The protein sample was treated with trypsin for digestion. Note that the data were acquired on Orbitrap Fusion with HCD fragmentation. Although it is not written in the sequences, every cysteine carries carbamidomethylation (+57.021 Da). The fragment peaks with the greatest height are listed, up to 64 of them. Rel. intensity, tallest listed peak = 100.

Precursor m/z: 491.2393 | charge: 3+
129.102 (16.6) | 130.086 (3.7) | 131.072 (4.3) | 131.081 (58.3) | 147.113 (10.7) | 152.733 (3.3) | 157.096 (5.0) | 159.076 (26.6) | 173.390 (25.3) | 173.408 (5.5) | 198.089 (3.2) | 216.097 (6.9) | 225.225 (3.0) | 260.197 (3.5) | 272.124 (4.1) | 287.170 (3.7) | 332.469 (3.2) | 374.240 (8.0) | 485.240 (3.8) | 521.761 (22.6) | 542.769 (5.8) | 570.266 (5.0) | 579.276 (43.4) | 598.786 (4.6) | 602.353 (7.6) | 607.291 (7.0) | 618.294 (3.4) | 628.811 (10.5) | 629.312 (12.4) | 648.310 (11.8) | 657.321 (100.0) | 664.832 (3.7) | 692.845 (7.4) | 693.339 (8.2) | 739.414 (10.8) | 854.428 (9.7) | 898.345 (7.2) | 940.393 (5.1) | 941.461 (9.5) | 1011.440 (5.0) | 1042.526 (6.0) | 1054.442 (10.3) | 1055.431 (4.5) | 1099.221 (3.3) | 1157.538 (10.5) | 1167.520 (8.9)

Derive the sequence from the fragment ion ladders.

The precursor m/z of 491.2393 at charge 3+ translates to a neutral mass of 1470.696 Da.

The y-ion series, read from the C-terminus, with a start of 19.018 (water plus a proton):
y1 147.113: +128.095 = K
y2 260.197: +113.084 = L/I
y3 374.240: +114.043 = N
y5 602.353: +228.113 = a gap that fits D + L/I, or E + V, or M + P (order open)
y6 739.414: +137.061 = H
y7 854.428: +115.014 = D
y8 941.461: +87.033 = S
y9 1042.526: +101.065 = T
y10 1157.538: +115.012 = D
Difference between MH+ and the last y ion: 314.17 = a gap that fits K + W (order open)

b ions: N-terminus first, starting mass one proton (1.007):
b2 159.076: +158.069 = a gap that fits A + S, or G + T (order open)
b3 216.097: +57.021 = G

Joining the ladders at b 216.097 and y 1157.538: 99.08 = V

Putting the steps together: [158.069 Da]GVDTSDH[228.113 Da]NLK. This is not a full sequence. I and L are not distinguished.

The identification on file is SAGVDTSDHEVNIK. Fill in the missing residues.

158.069: SA, 158.069 by calculation
228.113: EV, 228.111 by calculation
Calculated mass 1470.695 Da; observed 1470.696 Da.

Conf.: 99%
Fragment assignments:
147.113: y1
260.197: y2
374.240: y3
602.353: y5
739.414: y6
854.428: y7
941.461: y8
1042.526: y9
521.761: y9(2+)
1157.538: y10
579.276: y10(2+)
628.811: y11(2+)
657.321: y12(2+)
692.845: y13(2+)
159.076: b2
216.097: b3
129.102: y1-18
130.086: y1-17
570.266: y10-18(2+)
648.310: y12-18(2+)
198.089: b3-18
131.081: a2
485.240: precursor-18(3+)
157.096: int(GV)
272.124: int(GVD)
629.312: y11(2+) isotope